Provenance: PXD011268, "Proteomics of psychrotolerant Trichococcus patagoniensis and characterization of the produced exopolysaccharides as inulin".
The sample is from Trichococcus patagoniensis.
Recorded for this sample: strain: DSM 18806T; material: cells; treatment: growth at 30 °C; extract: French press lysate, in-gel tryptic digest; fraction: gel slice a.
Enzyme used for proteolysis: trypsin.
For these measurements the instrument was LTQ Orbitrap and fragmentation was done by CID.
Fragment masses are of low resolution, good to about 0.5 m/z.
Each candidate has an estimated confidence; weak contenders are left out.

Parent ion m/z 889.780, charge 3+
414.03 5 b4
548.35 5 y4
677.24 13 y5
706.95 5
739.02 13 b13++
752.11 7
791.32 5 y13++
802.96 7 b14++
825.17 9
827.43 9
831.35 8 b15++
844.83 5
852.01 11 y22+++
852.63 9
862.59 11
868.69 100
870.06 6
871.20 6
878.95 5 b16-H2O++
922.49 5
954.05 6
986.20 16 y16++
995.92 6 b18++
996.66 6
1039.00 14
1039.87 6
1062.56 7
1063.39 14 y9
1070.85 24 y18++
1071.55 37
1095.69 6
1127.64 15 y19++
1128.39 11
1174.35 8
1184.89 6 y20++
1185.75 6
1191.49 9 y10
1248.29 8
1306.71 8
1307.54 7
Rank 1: LGQDIGIKM(+15.99)NFKDQGITDEMLER, confident
Modified residues: oxidation on M9; Intensity explained: 35%; Backbone bonds with an ion: 11 of 22; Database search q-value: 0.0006; Protein: Aldehyde-alcohol dehydrogenase (C8U37_1337, A0A2T5I843); Residues: 808-830; Measured neutral mass: 2666.318 Da